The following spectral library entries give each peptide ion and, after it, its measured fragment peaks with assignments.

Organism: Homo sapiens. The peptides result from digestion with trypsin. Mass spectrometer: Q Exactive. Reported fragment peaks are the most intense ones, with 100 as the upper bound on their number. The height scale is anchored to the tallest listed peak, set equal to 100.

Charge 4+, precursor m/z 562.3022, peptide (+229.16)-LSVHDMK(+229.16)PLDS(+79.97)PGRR
110.071	100	imm. H
112.087	12	imm. R-NH3
115.086	4	?
116.070	3	?
136.075	7	?
136.087	2	?
155.126	6	?
157.108	4	y1-H2O
158.092	5	y1-NH3
158.135	3	?
161.140	3	?
173.149	6	?
175.119	43	y1
181.108	3	?
183.149	7	?
186.152	4	?
194.624	2	y3²⁺
197.103	2	?
230.170	93	intact tag
232.140	3	?
234.637	7	y4-NH3²⁺
243.150	39	y4²⁺
253.092	12	internal-HD
269.147	5	?
277.661	13	y5-H3PO4²⁺
286.666	3	?
311.183	3	internal-PGR
313.243	4	?
315.258	10	a1
319.712	3	?
326.661	3	?
329.191	4	?
333.709	18	b4²⁺
343.253	23	b1
355.231	5	?
371.198	4	?
371.218	5	y3-NH3
376.275	3	?
386.258	10	?
391.223	55	b5²⁺
398.215	3	?
402.290	6	a2
412.276	8	b2-H2O
414.586	2	?
423.917	9	b7³⁺
425.262	3	?
430.285	50	b2
439.194	2	internal-SVHD
440.242	9	y8-H3PO4²⁺
456.596	7	?
456.744	3	b6²⁺
468.267	4	y4-NH3
483.313	3	?
485.295	4	y4
489.304	11	internal-MK(+229.16)
501.358	24	a3
511.343	11	b3-H2O
512.292	8	?
529.353	56	b3
533.555	5	?
537.290	3	?
537.807	12	precursor-H3PO4⁴⁺
538.057	11	precursor-H3PO4⁴⁺ 13C
540.625	3	?
554.315	7	y5-H3PO4
576.337	4	?
604.331	11	internal-DMK(+229.16)
609.308	3	?
610.360	2	?
621.372	7	?
627.322	3	?
635.373	10	b7²⁺
652.315	7	?
654.374	2	?
663.381	3	?
664.362	3	?
665.371	4	?
666.411	5	b4
669.339	5	y6-H3PO4
675.876	5	?
683.435	3	?
684.389	6	y10-H3PO4²⁺
705.366	6	?
722.394	3	?
723.376	9	?
733.392	4	?
741.387	5	internal-HDMK(+229.16)
741.905	4	y11-H3PO4²⁺
742.405	4	y11-H3PO4²⁺ 13C
781.437	21	b5
797.955	3	b10²⁺
814.468	6	?
819.445	5	?
837.454	5	?
862.451	9	?
879.476	11	y8-H3PO4
912.480	4	b6
920.493	3	?
929.501	9	?
1115.618	3	?
Reliability: secure

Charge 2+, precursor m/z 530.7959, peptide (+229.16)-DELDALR
110.071	8	?
112.087	15	imm. R-NH3
113.070	4	?
115.086	10	?
116.070	16	?
120.080	7	?
136.075	21	?
139.086	3	?
147.112	4	?
156.113	9	?
157.108	8	y1-H2O
157.133	6	?
158.092	30	y1-NH3
171.076	4	?
173.091	3	?
175.118	100	y1
176.159	6	?
181.060	5	?
183.113	12	?
185.128	5	?
187.071	5	?
187.107	5	?
188.159	3	?
193.639	4	?
197.128	5	?
199.071	5	?
201.086	5	?
201.123	5	?
209.092	3	?
211.009	9	?
213.087	4	?
215.102	4	?
215.138	7	?
215.160	6	?
225.123	5	?
227.065	4	?
227.102	4	?
230.169	49	intact tag
240.133	6	?
241.081	6	?
245.076	7	?
248.180	15	?
251.113	4	?
257.160	3	?
258.108	4	?
258.144	5	?
262.150	3	?
269.124	5	?
271.176	6	y2-NH3
273.211	13	?
274.186	27	?
288.202	5	y2
289.096	3	?
290.145	13	?
298.139	3	?
329.238	4	?
344.145	4	?
344.249	6	?
345.196	27	b1
345.215	3	?
358.159	4	internal-ELD
359.239	9	y3
365.239	3	?
369.223	5	?
376.274	21	?
386.270	4	?
402.291	3	?
405.172	4	?
416.233	19	?
417.245	5	?
444.266	9	?
451.267	6	?
474.238	12	b2
480.032	5	?
491.303	7	?
501.359	4	?
515.302	8	?
544.293	3	?
545.313	4	?
573.306	12	?
587.352	5	y5
614.331	3	?
616.388	4	?
644.342	18	?
645.355	8	?
658.336	4	?
674.354	4	a4
702.347	24	b4
716.391	21	y6
745.387	5	a5
752.495	3	?
757.427	3	?
773.385	6	b5
787.400	4	?
831.419	4	?
885.427	5	?
888.450	4	?
902.454	12	?
905.468	6	?
906.464	6	?
Reliability: probable

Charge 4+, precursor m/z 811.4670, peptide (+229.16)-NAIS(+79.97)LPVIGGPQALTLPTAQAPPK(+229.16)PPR
110.071	18	?
115.086	18	?
120.080	17	?
155.081	9	?
167.081	12	?
169.096	8	?
169.133	22	?
171.112	16	?
175.118	13	y1
181.096	18	?
183.148	21	?
186.152	7	?
197.127	8	?
198.087	6	?
199.106	16	?
211.143	16	?
212.103	9	internal-GGP
226.117	28	?
230.169	100	intact tag
238.118	17	?
240.096	8	?
248.180	18	?
252.133	13	internal-PTA-H2O
268.127	12	?
270.143	7	internal-PTA
279.133	36	?
280.164	8	?
283.139	17	internal-GPQ
297.155	11	internal-PQA
308.196	9	?
309.155	7	?
313.150	6	?
331.216	11	?
335.170	7	?
341.724	13	?
343.252	8	?
344.212	10	b1
369.223	7	y3
376.274	72	?
386.258	8	?
391.233	8	?
393.232	8	?
415.249	19	b2
427.193	9	?
431.281	8	?
447.312	8	?
459.272	25	?
460.796	12	y6²⁺
473.325	11	?
475.341	7	?
479.260	6	?
480.749	7	?
489.357	61	?
496.314	8	y7²⁺
502.750	6	?
528.332	8	b3
529.317	17	?
545.308	13	?
572.360	26	?
597.354	22	b4-H3PO4
597.398	8	?
602.442	15	?
623.288	6	?
653.478	18	?
657.370	8	?
678.416	8	?
682.441	12	?
683.851	6	?
688.403	7	?
694.372	7	?
694.913	28	y11²⁺
695.413	29	y11²⁺ 13C
699.493	52	?
706.408	8	?
710.435	61	b5-H3PO4
712.449	8	?
751.452	7	y12²⁺
762.441	8	?
774.435	16	?
793.405	7	?
801.979	7	y13²⁺
813.536	17	?
823.532	7	y5
878.560	6	?
903.561	8	y6-NH3
906.559	17	b7-H3PO4
907.549	8	?
920.584	48	y6
932.498	6	?
960.497	6	?
991.623	15	y7
1019.645	11	b8-H3PO4
1043.528	8	?
1061.539	20	?
1119.676	11	y8
1125.667	12	?
1132.573	9	?
1190.718	8	y9
1298.646	8	?
1388.816	24	y11
Reliability: secure

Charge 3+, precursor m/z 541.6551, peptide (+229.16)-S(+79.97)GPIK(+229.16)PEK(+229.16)
110.071	32	?
112.050	6	?
112.087	2	?
115.086	3	?
119.049	3	?
120.080	5	?
136.061	4	?
136.075	15	?
139.086	2	?
152.056	5	?
155.126	9	?
158.136	3	?
167.081	3	?
173.149	27	?
175.118	4	?
176.159	13	?
186.152	10	?
188.159	6	?
208.108	2	?
221.634	3	?
224.102	3	?
229.167	4	?
230.170	100	intact tag
247.196	2	?
248.180	25	?
251.152	3	?
287.191	6	?
289.206	3	?
299.191	10	?
301.206	4	?
313.243	5	?
317.201	4	?
330.269	2	?
343.254	2	?
356.213	7	b2-H3PO4
374.223	4	?
376.275	32	y1
376.297	2	?
376.716	2	?
386.259	5	?
397.168	4	b1
414.290	3	?
433.295	16	?
447.314	2	?
448.310	2	?
457.316	3	?
458.281	2	?
471.311	8	y4-H2O²⁺
473.327	4	?
475.949	2	?
480.317	10	y4²⁺
482.287	3	?
490.319	3	?
502.990	2	?
505.317	3	y2
508.995	24	precursor-H3PO4³⁺
514.664	6	?
514.997	70	?
535.951	2	?
538.355	3	?
553.294	2	?
556.366	2	?
557.347	3	?
566.351	2	b4-H3PO4
571.304	3	?
583.376	3	?
584.358	9	y3-H2O
585.387	7	y6²⁺
593.364	3	?
596.358	2	?
602.370	41	y3
607.343	2	?
613.895	6	y7²⁺
648.406	8	?
657.412	4	?
660.403	2	?
669.412	5	?
670.413	8	?
675.413	4	?
676.917	8	?
684.425	6	?
685.927	17	?
692.926	4	?
693.427	13	?
694.934	34	?
751.468	3	?
769.488	3	?
787.497	4	?
805.509	4	?
927.476	3	?
959.626	3	y4
1015.651	3	?
1069.653	2	?
1072.670	2	?
1123.668	2	?
1180.700	2	?
1185.710	2	?
1198.713	4	?
1216.727	3	?
1234.744	5	?
Reliability: secure